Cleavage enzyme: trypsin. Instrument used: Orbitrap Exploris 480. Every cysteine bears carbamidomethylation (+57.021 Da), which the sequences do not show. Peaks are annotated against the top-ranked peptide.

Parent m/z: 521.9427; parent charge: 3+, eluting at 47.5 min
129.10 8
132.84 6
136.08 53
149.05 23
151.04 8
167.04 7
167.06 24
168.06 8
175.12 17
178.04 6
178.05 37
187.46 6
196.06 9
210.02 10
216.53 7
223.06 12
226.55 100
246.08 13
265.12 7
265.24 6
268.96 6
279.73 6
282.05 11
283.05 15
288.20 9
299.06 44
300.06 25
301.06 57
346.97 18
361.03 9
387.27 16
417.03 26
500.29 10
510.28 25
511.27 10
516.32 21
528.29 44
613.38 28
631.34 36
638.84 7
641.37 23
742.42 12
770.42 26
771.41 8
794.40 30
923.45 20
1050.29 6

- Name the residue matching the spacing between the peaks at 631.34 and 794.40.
  The difference is 163.06, which corresponds to tyrosine (Y), residue mass 163.06.

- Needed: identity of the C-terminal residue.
  It is arginine (R).

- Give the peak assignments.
  y1 +R 175.12 | y2 +I 288.20 | y3 +V 387.27 | y4 +E 516.32 | y5 +D 631.34 | y6 +Y 794.40 | y7 +E 923.45 | b6 528.29 | b7 +I 641.37 | b8 +E 770.42 | b6-18 510.28 | a6 500.29 | a7 613.38 | a8 742.42 | immonium Y 136.08

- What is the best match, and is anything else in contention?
  RGVAGSIEYDEVIR, confident, 99%

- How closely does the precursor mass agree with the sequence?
  Taking 521.9424 as the calculated m/z, the error equals +0.6 ppm.